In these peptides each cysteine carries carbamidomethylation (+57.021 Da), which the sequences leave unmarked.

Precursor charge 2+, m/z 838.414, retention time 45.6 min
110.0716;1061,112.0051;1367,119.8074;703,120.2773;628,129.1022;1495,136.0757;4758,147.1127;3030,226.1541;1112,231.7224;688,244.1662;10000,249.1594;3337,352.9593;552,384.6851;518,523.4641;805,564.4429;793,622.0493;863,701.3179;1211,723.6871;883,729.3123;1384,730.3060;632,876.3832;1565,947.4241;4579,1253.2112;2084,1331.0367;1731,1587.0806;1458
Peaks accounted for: 110.0716 H immonium; 129.1022 y1-H2O+; 136.0757 Y immonium; 147.1127 y1+; 226.1541 y2-H2O+; 244.1662 y2+; 249.1594 a2+; 729.3123 b6+; 876.3832 b7+; 947.4241 b8+
Assignment: YIEEGHFAPGSMLPK
How sure: fairly high
Modified residues: none | Formula: C77H114N18O22S | Calculated monoisotopic mass: 1674.8076 Da | Share of listed intensity explained: 68% | Bond coverage: 5 of 14 | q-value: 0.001 | Order taken from the database: Y1-H6, P9-L13

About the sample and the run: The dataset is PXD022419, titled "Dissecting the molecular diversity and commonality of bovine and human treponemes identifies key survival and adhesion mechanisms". The sample: organism: Treponema pedis; material: cell pellet. Digest: trypsin. The mass spectrometer was Q Exactive.